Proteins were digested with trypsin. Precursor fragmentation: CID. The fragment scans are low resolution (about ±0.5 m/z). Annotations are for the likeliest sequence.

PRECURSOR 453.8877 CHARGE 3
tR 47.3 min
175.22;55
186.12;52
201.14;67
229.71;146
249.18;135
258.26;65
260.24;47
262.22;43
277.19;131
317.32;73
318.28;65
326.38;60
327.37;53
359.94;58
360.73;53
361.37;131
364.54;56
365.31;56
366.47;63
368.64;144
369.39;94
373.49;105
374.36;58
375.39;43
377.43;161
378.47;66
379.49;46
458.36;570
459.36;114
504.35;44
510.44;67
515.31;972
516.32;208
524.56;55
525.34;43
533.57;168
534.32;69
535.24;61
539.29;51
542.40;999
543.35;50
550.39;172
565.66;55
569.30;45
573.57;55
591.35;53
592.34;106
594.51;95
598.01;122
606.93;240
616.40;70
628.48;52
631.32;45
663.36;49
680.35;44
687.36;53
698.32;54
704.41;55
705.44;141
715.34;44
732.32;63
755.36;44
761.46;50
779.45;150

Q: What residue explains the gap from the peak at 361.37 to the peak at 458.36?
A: Here the gap is 96.99, a match for proline (P) with its residue mass of 97.05.

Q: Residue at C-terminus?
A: R, arginine.

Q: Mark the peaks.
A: y10++ = 542.40, y5+ = 515.31, y4+ = 458.36, y11++ = 606.93, y5+ iso1 = 516.32, y10-H2O++ = 533.57, y4++ = 229.71, a2+ = 249.18, b2+ = 277.19, y3+ = 361.37, y11-H2O++ = 598.01, y4+ iso1 = 459.36, b6+ = 732.32, y1+ = 175.22, y6+ = 628.48

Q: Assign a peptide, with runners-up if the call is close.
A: FEGHM[Oxidation]NLGPSVR 99%

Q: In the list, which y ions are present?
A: y1, y3, y4, y5, y6, y10 and y11.

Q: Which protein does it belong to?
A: phosphatidylserine decarboxylase (B9G79_09780, A0A1Z3N8P4, Bdellovibrio bacteriovorus), residues 269 to 280.